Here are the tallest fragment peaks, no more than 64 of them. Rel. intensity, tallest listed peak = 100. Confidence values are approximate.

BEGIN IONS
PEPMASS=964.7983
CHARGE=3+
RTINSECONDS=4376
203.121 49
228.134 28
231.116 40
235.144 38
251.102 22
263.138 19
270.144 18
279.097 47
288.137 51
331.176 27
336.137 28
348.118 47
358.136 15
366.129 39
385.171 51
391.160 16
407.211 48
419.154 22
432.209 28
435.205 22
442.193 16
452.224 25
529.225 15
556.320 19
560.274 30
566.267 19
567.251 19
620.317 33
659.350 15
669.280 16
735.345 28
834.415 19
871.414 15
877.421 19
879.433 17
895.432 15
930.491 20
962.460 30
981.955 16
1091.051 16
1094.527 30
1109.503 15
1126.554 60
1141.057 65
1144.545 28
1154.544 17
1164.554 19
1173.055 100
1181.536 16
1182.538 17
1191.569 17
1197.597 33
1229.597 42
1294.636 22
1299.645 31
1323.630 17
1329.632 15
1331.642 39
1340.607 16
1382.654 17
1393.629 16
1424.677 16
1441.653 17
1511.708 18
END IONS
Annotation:
ion	m/z
y5	620.317
y6	735.345
y7	834.415
y9	1191.569
y11	1393.629
y20(2+)	1144.545
y21(2+)	1173.055
y22(2+)	1229.597
y24(2+)	1331.642
b2	231.116
b3	288.137
b4	435.205
y5-64	556.320
y11-64	1329.632
y15-18(2+)	877.421
y21-64(2+)	1141.057
y22-64(2+)	1197.597
y24-64(2+)	1299.645
a2	203.121
a4	407.211
IGG internal	228.134
MGF internal	336.137
Hits:
1. VMGFIGGTSDRPAPISDK[Succinyl]EVDAIM[Oxidation]NR (prob. 0.40)
Precursor neutral mass: 2891.373 Da

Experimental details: The protein sample was treated with trypsin for digestion. Spectra were recorded on Q Exactive HF using HCD fragmentation.